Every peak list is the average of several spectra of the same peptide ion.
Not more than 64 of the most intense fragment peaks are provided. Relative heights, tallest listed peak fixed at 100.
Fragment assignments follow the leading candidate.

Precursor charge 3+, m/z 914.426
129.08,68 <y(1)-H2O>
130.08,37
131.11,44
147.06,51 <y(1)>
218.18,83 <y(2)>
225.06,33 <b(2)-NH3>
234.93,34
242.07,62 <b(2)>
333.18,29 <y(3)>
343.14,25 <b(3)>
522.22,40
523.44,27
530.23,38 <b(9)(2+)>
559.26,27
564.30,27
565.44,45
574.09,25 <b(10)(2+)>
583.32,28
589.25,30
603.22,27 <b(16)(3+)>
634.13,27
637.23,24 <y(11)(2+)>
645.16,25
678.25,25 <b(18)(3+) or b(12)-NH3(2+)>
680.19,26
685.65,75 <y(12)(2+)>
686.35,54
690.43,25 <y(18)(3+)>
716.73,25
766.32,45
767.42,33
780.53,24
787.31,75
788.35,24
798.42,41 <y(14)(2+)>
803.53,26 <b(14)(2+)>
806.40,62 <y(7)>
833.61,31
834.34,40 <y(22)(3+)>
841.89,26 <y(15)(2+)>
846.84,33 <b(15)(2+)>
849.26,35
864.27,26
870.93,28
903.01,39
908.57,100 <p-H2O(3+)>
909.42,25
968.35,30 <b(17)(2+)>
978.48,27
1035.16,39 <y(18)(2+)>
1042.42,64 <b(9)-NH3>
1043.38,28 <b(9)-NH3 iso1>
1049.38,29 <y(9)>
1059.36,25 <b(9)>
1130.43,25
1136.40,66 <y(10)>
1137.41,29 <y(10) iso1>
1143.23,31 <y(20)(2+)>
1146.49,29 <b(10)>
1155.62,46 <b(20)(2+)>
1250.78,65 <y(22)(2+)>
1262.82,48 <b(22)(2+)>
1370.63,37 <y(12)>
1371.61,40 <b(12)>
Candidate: LQTNSEKEESPQPHSNEPYNVDAK (confidence 0.99)
PTMs: none | Formula: C115H177N33O45 | Intensity explained: 62% | Stretches of unproven order: L1-Q2, S5-E6, K7-E9, P11-Q12, P18-N20

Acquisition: Origin (species): Zea mays. Fragmentation was carried out by HCD. Fragment masses are of low resolution, good to about 0.5 m/z.